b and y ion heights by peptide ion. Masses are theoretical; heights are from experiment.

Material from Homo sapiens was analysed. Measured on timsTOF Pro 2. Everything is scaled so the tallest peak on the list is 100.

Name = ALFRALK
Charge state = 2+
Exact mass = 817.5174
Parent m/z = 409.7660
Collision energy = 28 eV
# Ion m/z,I(rel) (%),label
260.20,14,y2
331.23,10,y3
487.34,22,y4
488.30,30,b4
559.34,24,b5
634.40,100,y5
672.42,20,b6
747.49,32,y6

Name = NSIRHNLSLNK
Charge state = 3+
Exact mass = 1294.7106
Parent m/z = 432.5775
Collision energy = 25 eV
# Ion m/z,I(rel) (%),label
261.16,53,y2
315.17,52,b3
361.69,81,b6(2+)
413.23,76,y7(2+)
418.23,100,b7(2+)
461.27,12,y4
461.75,52,b8(2+)
471.27,69,b4
491.28,62,y8(2+)
518.29,58,b9(2+)
547.83,58,y9(2+)
574.36,31,y5
591.34,55,y10(2+)
608.33,43,b5
722.37,26,b6
835.45,56,b7
922.49,44,b8

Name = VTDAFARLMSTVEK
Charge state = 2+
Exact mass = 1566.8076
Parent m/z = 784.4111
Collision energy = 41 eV
# Ion m/z,I(rel) (%),label
276.16,100,y2
375.22,71,y3
563.30,86,y5
694.34,45,y6
761.39,41,b7
807.43,82,y7
874.48,77,b8
1005.52,75,b9
1181.63,63,y10
1193.60,82,b11
1252.67,52,y11
1292.67,22,b12
1421.71,48,b13

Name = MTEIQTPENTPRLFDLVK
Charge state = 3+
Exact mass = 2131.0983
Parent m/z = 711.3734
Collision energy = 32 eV
# Ion m/z,I(rel) (%),label
233.10,26,b2
359.27,27,y3
362.14,35,b3
474.29,17,y4
475.22,23,b4
494.30,33,y8(2+)
544.83,34,y9(2+)
603.28,31,b5
666.37,16,y11(2+)
704.33,16,b6
714.90,84,y12(2+)
734.44,13,y6
756.38,46,b13(2+)
765.42,100,y13(2+)
801.38,18,b7
829.45,82,y14(2+)
885.99,82,y15(2+)
943.97,2,b16(2+)
950.51,30,y16(2+)
1001.04,18,y17(2+)
1202.69,22,y10
1428.78,10,y12
1529.83,2,y13

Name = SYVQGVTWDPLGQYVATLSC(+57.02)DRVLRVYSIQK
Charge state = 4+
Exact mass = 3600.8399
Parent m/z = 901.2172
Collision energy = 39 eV
# Ion m/z,I(rel) (%),label
251.10,100,b2
350.17,77,b3
478.23,42,b4
535.25,15,b5
631.39,6,y10(2+)
634.32,81,b6
735.37,58,b7
919.50,44,y15(2+)
921.45,52,b8
1036.47,37,b9
1150.11,36,y19(2+)
1235.17,66,y21(2+)
1283.69,6,y22(2+)
1341.21,42,y23(2+)

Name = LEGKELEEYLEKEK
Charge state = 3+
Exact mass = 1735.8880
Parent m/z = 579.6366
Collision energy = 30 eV
# Ion m/z,I(rel) (%),label
404.25,34,y3
405.22,70,y6(2+)
464.73,70,b8(2+)
533.29,37,y4
546.27,81,b9(2+)
557.29,78,b5
646.38,78,y5
670.38,29,b6
719.38,73,y11(2+)
747.89,75,y12(2+)
799.42,67,b7
809.44,52,y6
812.41,49,y13(2+)
928.46,100,b8
938.48,47,y7
1067.53,26,y8
1091.53,5,b9
1180.61,26,y9
1309.65,29,y10

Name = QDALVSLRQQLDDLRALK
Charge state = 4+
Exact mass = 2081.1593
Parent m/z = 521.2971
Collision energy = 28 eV
# Ion m/z,I(rel) (%),label
300.71,100,y5(2+)
358.23,73,y6(2+)
428.21,56,b4
472.28,47,y8(2+)
570.31,80,b10(2+)
600.42,86,y5
678.39,73,y11(2+)
715.45,35,y6
778.45,55,y13(2+)
827.98,53,y14(2+)
830.47,33,y7
943.56,41,y8

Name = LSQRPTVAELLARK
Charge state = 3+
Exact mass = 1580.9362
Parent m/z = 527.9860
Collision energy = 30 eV
# Ion m/z,I(rel) (%),label
303.21,58,y2
365.23,47,y6(2+)
374.25,41,y3
391.73,45,b7(2+)
450.29,34,y8(2+)
487.34,48,y4
491.77,52,b9(2+)
600.42,67,y5
627.39,39,y11(2+)
683.38,46,b6
691.42,69,y12(2+)
729.46,37,y6
734.93,83,y13(2+)
782.45,100,b7
800.50,57,y7
853.49,13,b8
899.57,40,y8
982.53,87,b9
1000.61,39,y9
1095.62,40,b10
1097.67,29,y10

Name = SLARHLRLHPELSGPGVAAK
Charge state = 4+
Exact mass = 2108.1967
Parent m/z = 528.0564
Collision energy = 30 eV
# Ion m/z,I(rel) (%),label
218.15,18,y2
271.67,31,y6(2+)
289.19,31,y3
300.18,40,y7(2+)
417.76,35,b7(2+)
428.26,34,b4
445.28,28,y5
474.30,36,b8(2+)
513.28,25,y11(2+)
542.33,13,y6
542.83,100,b9(2+)
591.35,45,b10(2+)
599.35,16,y7
655.88,40,b11(2+)
678.40,23,b6
686.38,29,y8
712.42,18,b12(2+)
755.93,16,b13(2+)
784.44,18,b14(2+)
799.47,20,y9
861.48,52,b16(2+)
928.51,12,y10

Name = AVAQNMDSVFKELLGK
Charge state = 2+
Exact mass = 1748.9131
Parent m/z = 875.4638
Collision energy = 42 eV
# Ion m/z,I(rel) (%),label
317.22,100,y3
370.21,61,b4
484.25,79,b5
687.44,58,y6
730.32,34,b7
834.51,58,y7
1020.61,39,y9
1063.49,28,b10
1135.64,81,y10
1320.63,68,b12
1546.79,51,b14

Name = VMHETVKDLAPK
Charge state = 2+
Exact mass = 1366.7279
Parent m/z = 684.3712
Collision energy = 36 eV
# Ion m/z,I(rel) (%),label
368.18,95,b3
497.22,100,b4
543.31,42,y5
598.27,57,b5
697.33,9,b6
871.52,89,y8
940.46,56,b8
1000.57,25,y9
1053.54,31,b9
1124.58,32,b10
1137.63,54,y10

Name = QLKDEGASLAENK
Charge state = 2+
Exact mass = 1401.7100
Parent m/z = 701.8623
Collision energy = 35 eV
# Ion m/z,I(rel) (%),label
242.15,68,b2
390.20,94,y3
461.24,60,y4
485.27,68,b4
574.32,90,y5
614.31,51,b5
661.35,39,y6
671.34,57,b6
732.39,51,y7
742.37,54,b7
789.41,82,y8
829.41,43,b8
918.45,33,y9
1013.53,21,b10
1033.48,45,y10
1161.57,100,y11
1256.61,43,b12

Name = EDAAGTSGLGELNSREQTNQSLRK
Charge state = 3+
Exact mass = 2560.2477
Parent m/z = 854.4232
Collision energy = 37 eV
# Ion m/z,I(rel) (%),label
245.08,45,b2
316.11,52,b3
387.15,62,b4
444.17,35,b5
545.22,47,b6
632.25,45,b7
673.86,49,y11(2+)
730.88,85,y12(2+)
787.42,100,y13(2+)
802.36,6,b9
846.48,24,y7
851.95,58,y14(2+)
880.46,53,y15(2+)
965.51,72,y17(2+)
1009.02,45,y18(2+)
1059.55,6,y19(2+)
1088.06,73,y20(2+)
1123.58,52,y21(2+)
1159.10,57,y22(2+)
1302.58,44,b14